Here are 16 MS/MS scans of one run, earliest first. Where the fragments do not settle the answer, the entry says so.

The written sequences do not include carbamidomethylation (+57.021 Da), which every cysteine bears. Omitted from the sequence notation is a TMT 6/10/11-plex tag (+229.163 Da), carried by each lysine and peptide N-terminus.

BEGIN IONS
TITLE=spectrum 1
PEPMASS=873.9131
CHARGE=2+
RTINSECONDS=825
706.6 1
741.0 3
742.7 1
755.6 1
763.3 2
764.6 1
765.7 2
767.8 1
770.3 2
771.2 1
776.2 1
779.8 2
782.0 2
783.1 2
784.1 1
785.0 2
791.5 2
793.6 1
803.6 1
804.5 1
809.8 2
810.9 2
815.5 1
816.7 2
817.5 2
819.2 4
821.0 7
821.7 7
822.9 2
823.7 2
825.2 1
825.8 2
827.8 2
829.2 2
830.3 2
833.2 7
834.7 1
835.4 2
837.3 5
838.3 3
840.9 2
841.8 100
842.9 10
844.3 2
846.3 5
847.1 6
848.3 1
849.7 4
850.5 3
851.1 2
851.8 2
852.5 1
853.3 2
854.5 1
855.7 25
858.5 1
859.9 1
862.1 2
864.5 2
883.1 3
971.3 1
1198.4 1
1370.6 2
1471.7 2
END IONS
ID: M[Oxidation]TASYEQASQETR
ID confidence: fairly high, 90%
Monoisotopic mass: 1745.8093 Da
Matched intensity: 0%
Species: Homo sapiens
Annotation: none

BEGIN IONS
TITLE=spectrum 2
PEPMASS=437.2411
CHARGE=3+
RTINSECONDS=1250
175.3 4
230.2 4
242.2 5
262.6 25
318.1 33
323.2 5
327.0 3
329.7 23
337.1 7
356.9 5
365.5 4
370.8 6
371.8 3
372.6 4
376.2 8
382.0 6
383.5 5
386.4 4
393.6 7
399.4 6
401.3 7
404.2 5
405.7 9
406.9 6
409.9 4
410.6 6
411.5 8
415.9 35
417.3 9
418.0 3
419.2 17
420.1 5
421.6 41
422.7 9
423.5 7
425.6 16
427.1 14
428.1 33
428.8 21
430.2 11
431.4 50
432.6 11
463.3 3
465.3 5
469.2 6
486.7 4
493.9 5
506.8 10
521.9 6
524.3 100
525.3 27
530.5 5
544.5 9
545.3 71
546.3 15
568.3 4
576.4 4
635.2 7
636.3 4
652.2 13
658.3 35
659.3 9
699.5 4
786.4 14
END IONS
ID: DSLIQPHDR
ID confidence: high, 99%
Monoisotopic mass: 1308.6989 Da
Matched intensity: 47%
Species: Homo sapiens
Annotation: 427.1 y3, 524.3 y4, 262.6 y4++, 652.2 y5, 545.3 b3, 658.3 b4, 329.7 b4++, 786.4 b5, 568.3 b8++, 404.2 a2, 431.4 parent-H2O+++, 525.3 y4 M+1, 546.3 b3 M+1, 659.3 b4 M+1

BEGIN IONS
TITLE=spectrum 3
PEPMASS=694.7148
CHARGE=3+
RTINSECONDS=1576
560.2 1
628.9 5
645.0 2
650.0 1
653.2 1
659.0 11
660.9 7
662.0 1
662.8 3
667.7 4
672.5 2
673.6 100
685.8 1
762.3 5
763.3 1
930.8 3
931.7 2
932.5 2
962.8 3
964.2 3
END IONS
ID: DGNM[Oxidation]QTAKPSAMK
ID confidence: low, 60%
Annotation: 762.3 y5, 660.9 b8++, 763.3 y5 M+1

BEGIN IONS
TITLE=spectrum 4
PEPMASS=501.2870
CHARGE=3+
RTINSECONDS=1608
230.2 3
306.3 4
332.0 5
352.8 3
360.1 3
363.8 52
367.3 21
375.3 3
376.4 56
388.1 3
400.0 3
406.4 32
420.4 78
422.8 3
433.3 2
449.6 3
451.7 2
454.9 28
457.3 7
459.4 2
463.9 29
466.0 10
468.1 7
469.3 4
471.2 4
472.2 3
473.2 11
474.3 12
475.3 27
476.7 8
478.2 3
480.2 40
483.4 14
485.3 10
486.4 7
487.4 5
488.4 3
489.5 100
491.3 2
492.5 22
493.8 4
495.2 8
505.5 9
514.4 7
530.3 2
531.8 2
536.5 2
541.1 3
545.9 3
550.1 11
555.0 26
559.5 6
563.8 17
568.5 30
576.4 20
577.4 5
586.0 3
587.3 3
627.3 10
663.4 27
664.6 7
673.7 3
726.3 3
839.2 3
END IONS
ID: HPM[Oxidation]DLSTVK
ID confidence: high, 99%
Monoisotopic mass: 1500.8376 Da
Matched intensity: 54%
Annotation: 376.4 y1, 475.3 y2, 576.4 y3, 663.4 y4, 568.5 y8++, 367.3 b1, 726.3 b4, 363.8 b4++, 420.4 b5++, 463.9 b6++, 514.4 b7++, 563.8 b8++, 457.3 y2-H2O, 454.9 b6-H2O++, 505.5 b7-H2O++, 555.0 b8-H2O++, 495.2 parent-H2O+++, 577.4 y3 M+1, 664.6 y4 M+1

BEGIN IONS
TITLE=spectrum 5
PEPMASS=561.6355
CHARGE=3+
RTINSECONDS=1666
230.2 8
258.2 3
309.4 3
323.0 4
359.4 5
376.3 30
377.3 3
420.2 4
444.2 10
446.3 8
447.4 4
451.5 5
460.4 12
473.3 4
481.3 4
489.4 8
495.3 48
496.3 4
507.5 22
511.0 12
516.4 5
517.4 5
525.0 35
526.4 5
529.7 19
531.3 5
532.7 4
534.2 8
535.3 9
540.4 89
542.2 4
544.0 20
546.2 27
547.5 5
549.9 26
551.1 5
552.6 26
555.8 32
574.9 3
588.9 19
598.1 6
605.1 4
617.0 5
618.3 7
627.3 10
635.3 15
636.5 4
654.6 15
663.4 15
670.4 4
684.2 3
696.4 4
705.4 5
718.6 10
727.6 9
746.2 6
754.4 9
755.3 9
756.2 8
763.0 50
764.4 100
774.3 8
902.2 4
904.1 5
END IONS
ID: EREFQEQMK
ID confidence: high, 99%
Monoisotopic mass: 1681.8863 Da
Matched intensity: 34%
Species: Homo sapiens
Annotation: 376.3 y1, 507.5 y2, 635.3 y3, 764.4 y4, 460.4 b5++, 525.0 b6++, 588.9 b7++, 654.6 b8++, 627.3 b3-NH3, 555.8 parent-H2O+++, 377.3 y1 M+1, 636.5 y3 M+1

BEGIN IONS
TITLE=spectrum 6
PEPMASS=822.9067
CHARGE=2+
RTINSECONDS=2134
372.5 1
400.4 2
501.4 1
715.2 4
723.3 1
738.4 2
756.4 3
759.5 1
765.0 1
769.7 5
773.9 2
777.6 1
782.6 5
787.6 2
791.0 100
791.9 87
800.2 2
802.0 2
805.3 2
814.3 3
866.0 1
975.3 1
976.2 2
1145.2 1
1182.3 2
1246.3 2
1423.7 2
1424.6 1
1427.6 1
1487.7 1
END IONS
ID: GITGSCGLM[Oxidation]ANYR
ID confidence: fairly high, 90%
Monoisotopic mass: 1643.7963 Da
Matched intensity: 1%
Species: Homo sapiens
Annotation: 805.3 b6

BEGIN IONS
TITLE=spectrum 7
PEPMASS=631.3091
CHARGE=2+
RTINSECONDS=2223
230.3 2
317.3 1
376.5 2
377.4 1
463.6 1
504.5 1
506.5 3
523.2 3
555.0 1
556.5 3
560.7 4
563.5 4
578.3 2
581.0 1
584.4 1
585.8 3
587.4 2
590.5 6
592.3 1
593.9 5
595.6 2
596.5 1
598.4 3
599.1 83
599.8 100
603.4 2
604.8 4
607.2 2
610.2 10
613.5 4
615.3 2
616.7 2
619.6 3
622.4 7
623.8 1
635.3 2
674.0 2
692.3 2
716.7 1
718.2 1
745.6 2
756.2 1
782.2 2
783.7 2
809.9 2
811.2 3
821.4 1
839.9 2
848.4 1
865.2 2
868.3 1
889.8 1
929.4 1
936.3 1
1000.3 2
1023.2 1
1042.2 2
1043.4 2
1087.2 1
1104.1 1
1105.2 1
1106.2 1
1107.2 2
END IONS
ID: FEEM[Oxidation]FASR
ID confidence: fairly high, 90%
Monoisotopic mass: 1260.6012 Da
Matched intensity: 8%
Annotation: 506.5 b2, 635.3 b3, 610.2 y5-NH3, 607.2 a3, 622.4 parent-H2O++

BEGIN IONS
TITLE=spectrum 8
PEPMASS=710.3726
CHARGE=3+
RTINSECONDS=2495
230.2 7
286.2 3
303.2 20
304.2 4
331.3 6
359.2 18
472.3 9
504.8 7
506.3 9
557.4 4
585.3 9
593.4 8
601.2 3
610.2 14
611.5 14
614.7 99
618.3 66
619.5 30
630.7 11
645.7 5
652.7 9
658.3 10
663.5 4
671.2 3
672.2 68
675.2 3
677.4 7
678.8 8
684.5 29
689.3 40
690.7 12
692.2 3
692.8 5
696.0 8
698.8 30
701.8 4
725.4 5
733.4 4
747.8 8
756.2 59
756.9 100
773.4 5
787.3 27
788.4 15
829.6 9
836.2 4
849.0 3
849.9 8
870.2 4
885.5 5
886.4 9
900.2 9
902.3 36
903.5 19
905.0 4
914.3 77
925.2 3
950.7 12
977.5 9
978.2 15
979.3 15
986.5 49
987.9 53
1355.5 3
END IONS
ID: EILSDDKHDWEQR
ID confidence: high, 99%
Monoisotopic mass: 2128.0955 Da
Matched intensity: 56%
Species: Homo sapiens
Annotation: 303.2 y2, 618.3 y4, 733.4 y5, 870.2 y6, 614.7 y7++, 829.6 y11++, 886.4 y12++, 359.2 b1, 472.3 b2, 585.3 b3, 787.3 b5, 902.3 b6, 630.7 b7++, 698.8 b8++, 756.2 b9++, 849.9 b10++, 914.3 b11++, 978.2 b12++, 286.2 y2-NH3, 601.2 y4-NH3, 905.0 b11-H2O++, 331.3 a1, 557.4 a3, 672.2 b4 or y8++, 747.8 b9-NH3++ or b9-H2O++, 619.5 y4 M+1, 788.4 b5 M+1

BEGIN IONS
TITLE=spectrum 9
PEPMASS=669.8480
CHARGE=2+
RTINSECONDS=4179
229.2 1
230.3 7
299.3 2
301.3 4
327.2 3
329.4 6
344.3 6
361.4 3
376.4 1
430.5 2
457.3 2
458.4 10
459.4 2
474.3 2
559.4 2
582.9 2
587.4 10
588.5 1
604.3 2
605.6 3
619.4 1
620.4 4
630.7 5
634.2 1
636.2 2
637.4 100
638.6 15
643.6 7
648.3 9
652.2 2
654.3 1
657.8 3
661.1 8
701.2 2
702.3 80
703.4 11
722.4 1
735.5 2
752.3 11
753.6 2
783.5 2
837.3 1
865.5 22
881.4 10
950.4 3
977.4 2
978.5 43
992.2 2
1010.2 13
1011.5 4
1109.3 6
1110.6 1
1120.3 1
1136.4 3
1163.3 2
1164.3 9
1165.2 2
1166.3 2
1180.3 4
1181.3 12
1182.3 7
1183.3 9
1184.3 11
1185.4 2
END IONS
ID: VEEDYLWR
ID confidence: high, 99%
Monoisotopic mass: 1337.6819 Da
Matched intensity: 69%
Species: Homo sapiens
Annotation: 361.4 y2, 637.4 y4, 752.3 y5, 881.4 y6, 1010.2 y7, 329.4 b1, 458.4 b2, 587.4 b3, 702.3 b4, 865.5 b5, 978.5 b6, 344.3 y2-NH3, 457.3 y3-NH3, 620.4 y4-NH3, 735.5 y5-NH3, 301.3 a1, 430.5 a2, 559.4 a3, 661.1 parent-H2O++, 459.4 b2 M+1, 588.5 b3 M+1, 703.4 b4 M+1

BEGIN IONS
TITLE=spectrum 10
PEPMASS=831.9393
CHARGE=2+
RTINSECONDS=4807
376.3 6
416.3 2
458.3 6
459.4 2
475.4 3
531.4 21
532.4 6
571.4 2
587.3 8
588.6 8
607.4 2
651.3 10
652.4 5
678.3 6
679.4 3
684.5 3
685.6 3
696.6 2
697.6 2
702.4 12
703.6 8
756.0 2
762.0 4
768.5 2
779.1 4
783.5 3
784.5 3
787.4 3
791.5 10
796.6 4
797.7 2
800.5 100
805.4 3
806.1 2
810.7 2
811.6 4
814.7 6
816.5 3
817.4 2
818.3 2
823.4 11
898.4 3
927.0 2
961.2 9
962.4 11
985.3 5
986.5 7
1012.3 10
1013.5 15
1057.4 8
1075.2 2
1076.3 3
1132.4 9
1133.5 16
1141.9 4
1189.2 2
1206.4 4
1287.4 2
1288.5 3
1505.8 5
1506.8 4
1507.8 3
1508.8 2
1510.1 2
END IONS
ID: no peptide assigned

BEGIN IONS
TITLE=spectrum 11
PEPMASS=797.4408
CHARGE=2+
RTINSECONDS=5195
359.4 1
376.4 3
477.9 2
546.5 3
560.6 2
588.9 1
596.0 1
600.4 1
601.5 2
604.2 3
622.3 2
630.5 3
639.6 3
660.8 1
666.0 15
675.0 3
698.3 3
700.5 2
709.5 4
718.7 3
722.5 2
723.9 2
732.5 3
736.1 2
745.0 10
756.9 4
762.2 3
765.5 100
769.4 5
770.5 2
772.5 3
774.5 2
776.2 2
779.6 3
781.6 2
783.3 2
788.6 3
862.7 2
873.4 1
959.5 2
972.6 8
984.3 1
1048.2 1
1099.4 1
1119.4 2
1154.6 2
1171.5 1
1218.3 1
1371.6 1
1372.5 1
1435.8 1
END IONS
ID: EM[Oxidation]ENLWGIK
ID confidence: fairly high, 90%
Monoisotopic mass: 1592.8638 Da
Matched intensity: 5%
Species: Homo sapiens
Annotation: 376.4 y1, 546.5 y3, 959.5 y6, 862.7 b5, 788.6 parent-H2O++

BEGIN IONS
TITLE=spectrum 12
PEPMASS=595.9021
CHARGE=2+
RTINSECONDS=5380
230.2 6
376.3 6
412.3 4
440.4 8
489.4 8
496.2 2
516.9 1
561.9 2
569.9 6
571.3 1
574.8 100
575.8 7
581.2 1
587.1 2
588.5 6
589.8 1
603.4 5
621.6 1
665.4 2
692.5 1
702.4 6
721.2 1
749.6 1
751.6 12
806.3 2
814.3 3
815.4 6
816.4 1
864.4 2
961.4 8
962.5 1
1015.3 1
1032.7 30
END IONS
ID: unassigned

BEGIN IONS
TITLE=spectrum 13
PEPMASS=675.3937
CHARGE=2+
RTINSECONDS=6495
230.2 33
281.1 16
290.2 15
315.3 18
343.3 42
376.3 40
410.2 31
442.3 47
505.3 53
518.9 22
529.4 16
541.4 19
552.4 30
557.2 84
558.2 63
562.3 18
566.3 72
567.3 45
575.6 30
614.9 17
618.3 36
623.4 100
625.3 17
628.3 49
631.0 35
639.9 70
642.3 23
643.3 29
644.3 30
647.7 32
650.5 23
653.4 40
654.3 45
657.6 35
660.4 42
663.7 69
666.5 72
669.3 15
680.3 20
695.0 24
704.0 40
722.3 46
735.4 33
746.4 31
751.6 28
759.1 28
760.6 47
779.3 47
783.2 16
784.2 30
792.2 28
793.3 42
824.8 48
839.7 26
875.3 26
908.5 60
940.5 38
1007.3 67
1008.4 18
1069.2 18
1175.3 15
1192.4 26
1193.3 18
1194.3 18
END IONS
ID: IVWPVSYTR
ID confidence: high, 99%
Monoisotopic mass: 1348.7706 Da
Matched intensity: 19%
Species: Homo sapiens
Annotation: 625.3 y5, 722.3 y6, 908.5 y7, 1007.3 y8, 343.3 b1, 442.3 b2, 628.3 b3, 315.3 a1, 666.5 parent-H2O++, 1008.4 y8 M+1

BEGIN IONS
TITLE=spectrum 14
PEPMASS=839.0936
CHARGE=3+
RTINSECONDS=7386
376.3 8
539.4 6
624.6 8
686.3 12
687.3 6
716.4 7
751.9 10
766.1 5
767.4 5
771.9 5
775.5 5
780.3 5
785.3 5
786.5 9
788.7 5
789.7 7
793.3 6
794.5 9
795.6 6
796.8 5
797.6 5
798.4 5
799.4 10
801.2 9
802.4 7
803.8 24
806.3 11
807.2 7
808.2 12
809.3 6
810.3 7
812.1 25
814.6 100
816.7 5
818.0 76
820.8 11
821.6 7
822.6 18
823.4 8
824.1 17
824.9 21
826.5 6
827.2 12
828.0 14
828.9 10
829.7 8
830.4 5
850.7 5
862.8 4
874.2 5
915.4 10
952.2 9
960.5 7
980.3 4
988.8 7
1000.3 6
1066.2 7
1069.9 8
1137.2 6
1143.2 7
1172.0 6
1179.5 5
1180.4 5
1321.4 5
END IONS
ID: FCSPISSELAQNHEFYK
ID confidence: fairly high, 90%
Monoisotopic mass: 2514.2619 Da
Matched intensity: 7%
Species: Homo sapiens
Annotation: 376.3 y1, 539.4 y2, 686.3 y3, 952.2 y5, 915.4 b14++, 687.3 y3 M+1

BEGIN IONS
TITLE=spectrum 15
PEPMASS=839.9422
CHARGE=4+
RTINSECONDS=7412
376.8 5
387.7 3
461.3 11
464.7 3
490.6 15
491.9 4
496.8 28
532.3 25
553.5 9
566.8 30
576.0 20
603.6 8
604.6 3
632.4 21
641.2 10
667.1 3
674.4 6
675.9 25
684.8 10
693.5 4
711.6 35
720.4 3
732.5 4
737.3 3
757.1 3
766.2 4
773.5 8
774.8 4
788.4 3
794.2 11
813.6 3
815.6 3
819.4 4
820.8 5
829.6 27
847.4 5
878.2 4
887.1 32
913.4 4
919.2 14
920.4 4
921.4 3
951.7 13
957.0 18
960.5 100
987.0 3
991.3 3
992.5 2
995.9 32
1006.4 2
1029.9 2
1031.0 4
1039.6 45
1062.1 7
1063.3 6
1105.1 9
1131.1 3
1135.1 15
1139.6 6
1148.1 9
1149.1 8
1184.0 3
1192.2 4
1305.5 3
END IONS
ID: QSTQVM[Oxidation]AASMSAFDPLKNQDEINK
ID confidence: fairly high, 95%
Monoisotopic mass: 3355.7361 Da
Matched intensity: 30%
Species: Homo sapiens
Annotation: 603.6 y3, 732.5 y4, 847.4 y5, 960.5 y12++, 995.9 y13++, 1039.6 y14++, 1148.1 y16++, 674.4 b4, 773.5 b5, 604.6 y3 M+1

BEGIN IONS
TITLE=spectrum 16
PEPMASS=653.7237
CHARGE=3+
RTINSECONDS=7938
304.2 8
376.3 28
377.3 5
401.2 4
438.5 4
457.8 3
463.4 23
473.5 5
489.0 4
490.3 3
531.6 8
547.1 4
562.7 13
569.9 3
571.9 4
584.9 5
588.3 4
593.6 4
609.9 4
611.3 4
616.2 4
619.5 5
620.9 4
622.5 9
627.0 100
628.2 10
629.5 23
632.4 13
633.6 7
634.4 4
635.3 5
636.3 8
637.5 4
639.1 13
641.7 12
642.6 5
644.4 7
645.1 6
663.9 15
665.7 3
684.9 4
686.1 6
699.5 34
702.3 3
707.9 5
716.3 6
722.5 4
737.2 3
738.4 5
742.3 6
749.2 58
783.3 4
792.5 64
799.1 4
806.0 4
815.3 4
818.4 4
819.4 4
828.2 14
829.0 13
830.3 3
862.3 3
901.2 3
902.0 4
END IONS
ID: KTLLVEDILGDER
ID confidence: fairly high, 95%
Monoisotopic mass: 1958.1454 Da
Matched intensity: 7%
Species: Homo sapiens
Annotation: 304.2 y2, 702.3 y6, 636.3 y11++, 629.5 b7++

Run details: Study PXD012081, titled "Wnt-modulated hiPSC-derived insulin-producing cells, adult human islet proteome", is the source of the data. The sample material stems from Homo sapiens. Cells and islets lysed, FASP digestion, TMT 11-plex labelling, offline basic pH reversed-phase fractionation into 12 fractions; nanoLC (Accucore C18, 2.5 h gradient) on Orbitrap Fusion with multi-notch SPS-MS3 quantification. Conditions of this sample: run type: fraction series; material: hiPSC-derived pancreatic endocrine cells and adult pancreatic islets (mixed in TMT pool); extract: basic pH reversed-phase peptide fraction. The peptides come from proteins digested with trypsin. Mass spectrometer Orbitrap Fusion, fragmentation CID. Fragment tolerance: 0.5 m/z.